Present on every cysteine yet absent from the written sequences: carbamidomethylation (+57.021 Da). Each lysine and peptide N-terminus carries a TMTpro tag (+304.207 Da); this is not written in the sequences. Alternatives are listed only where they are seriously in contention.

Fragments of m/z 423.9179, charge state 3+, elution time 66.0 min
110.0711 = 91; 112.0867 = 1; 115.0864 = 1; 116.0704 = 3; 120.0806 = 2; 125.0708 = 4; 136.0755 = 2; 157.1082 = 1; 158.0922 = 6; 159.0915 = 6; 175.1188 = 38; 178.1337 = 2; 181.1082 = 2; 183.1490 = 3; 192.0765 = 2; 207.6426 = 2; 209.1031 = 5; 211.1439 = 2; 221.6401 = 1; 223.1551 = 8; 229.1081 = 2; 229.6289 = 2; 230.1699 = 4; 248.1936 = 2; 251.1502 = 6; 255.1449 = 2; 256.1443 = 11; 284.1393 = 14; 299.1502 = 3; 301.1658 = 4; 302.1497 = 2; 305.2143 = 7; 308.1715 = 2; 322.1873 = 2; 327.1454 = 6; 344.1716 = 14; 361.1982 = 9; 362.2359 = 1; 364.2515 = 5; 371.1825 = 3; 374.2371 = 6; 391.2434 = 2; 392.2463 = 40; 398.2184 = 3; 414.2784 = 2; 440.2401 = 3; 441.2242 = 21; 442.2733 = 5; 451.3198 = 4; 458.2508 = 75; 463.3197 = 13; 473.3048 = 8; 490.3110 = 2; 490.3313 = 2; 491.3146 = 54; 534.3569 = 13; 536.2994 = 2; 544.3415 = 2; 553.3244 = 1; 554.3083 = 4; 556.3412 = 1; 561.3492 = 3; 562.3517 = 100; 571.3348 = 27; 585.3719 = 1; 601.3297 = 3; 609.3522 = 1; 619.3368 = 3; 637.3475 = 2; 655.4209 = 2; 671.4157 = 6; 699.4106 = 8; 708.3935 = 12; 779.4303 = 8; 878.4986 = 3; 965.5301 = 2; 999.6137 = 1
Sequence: SVAHLPWR
Confidence in the match: 99%
Precursor error: +0.3 ppm | Intensity explained: 87% | Species: Mus musculus | Order not fixed by the main ion series: none
Fragment ions:
175.1188  y1+
361.1982  y2+
458.2508  y3+
229.6289  y3++
571.3348  y4+
708.3935  y5+
779.4303  y6+
878.4986  y7+
392.2463  b1+
491.3146  b2+
562.3517  b3+
699.4106  b4+
157.1082  y1-H2O+
158.0922  y1-NH3+
344.1716  y2-NH3+
440.2401  y3-H2O+
441.2242  y3-NH3+
553.3244  y4-H2O+
554.3083  y4-NH3+
473.3048  b2-H2O+
544.3415  b3-H2O+
364.2515  a1+
463.3197  a2+
534.3569  a3+
671.4157  a4+
181.1082  int(AH-CO)
183.1490  int(LP-CO)
209.1031  int(AH)
211.1439  int(LP)
223.1551  int(HL-CO)
251.1502  int(HL)
256.1443  int(PW-CO)
284.1393  int(PW)
308.1715  int(VAH)
322.1873  int(AHL)
110.0711  imm(H)
112.0867  imm(R-NH3)
159.0915  imm(W)
305.2143  intact tag

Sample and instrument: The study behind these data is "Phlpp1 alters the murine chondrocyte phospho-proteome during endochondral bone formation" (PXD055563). The sample was sourced from Mus musculus. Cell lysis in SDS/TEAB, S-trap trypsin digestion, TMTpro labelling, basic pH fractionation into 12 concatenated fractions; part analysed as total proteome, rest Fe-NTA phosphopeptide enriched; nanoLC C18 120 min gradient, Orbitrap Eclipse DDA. Sample details: material: chondrocytes; extract: total protein (unenriched); fraction: 12. Digestion of the proteins employed trypsin.